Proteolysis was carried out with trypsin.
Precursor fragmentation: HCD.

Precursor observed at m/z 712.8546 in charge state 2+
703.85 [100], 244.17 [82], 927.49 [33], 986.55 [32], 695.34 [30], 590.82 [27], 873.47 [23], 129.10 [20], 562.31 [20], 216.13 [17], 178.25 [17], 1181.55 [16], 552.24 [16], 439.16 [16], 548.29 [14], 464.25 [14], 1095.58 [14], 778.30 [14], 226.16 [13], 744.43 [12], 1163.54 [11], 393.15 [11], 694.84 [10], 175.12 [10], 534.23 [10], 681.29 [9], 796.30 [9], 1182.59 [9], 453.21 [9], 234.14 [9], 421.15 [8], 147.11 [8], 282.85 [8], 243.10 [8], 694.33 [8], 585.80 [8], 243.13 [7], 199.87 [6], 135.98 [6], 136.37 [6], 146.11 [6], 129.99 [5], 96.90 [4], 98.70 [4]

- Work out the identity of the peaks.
  147.11 -> y(1) +K | 244.17 -> y(2) +P | 744.43 -> y(7) | 873.47 -> y(8) +E | 986.55 -> y(9) +L | 562.31 -> y(10) 2+ +H | 590.82 -> y(11) 2+ +G | 439.16 -> b(4) | 552.24 -> b(5) +L | 681.29 -> b(6) +E | 796.30 -> b(7) +D | 1181.55 -> b(11) | 129.10 -> y(1)-H2O | 226.16 -> y(2)-H2O | 421.15 -> b(4)-H2O | 534.23 -> b(5)-H2O | 778.30 -> b(7)-H2O | 1163.54 -> b(11)-H2O | 703.85 -> p-H2O 2+ | 216.13 -> int(SK) | 243.13 -> int(LE)

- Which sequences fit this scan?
  1) EDGHLEDGLSKPK [secure]

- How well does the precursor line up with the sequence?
  The m/z should be 712.8544 in theory, so the error is +0.2 ppm.